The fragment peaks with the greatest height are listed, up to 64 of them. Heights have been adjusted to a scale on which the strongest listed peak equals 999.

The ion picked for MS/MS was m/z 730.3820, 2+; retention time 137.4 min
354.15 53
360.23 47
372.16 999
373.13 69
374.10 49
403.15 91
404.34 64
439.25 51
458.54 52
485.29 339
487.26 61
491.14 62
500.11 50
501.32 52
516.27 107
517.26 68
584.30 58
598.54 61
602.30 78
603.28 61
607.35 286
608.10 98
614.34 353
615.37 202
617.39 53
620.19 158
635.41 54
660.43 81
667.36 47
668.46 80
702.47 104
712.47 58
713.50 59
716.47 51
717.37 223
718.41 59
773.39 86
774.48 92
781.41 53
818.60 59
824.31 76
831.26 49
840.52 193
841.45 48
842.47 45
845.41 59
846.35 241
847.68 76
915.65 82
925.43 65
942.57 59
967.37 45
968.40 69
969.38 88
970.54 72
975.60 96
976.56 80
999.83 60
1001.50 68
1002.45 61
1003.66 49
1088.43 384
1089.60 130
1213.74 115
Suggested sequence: DMPFELIEIPAGK (confidence 0.99)
Elemental formula: C67H106N14O20S | Bonds covered: 6 of 12 | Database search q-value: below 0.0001 | Protein match: Ribosomal RNA large subunit methyltransferase H (rlmH, P0A8J0) | Protein's organism: Escherichia coli | Stretches of unproven order: D1-M2, P3-F4, P10-K13
Assigned peaks:
y4	372.16
b9	1088.43
y6	614.34
y5	485.29
y11^2	607.35
b7	846.35
y8	840.52
b5	620.19
b9 iso1	1089.60
y11	1213.74
b5-H2O	602.30
y4 iso1	373.13
b4	491.14
y4-H2O	354.15
y8 iso1	841.45

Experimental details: Sample source (organism): Escherichia coli. Experimental condition: material: cells. Digest: trypsin. Instrument and fragmentation method: LTQ Orbitrap Elite, CID. Fragment tolerance: 0.5 m/z.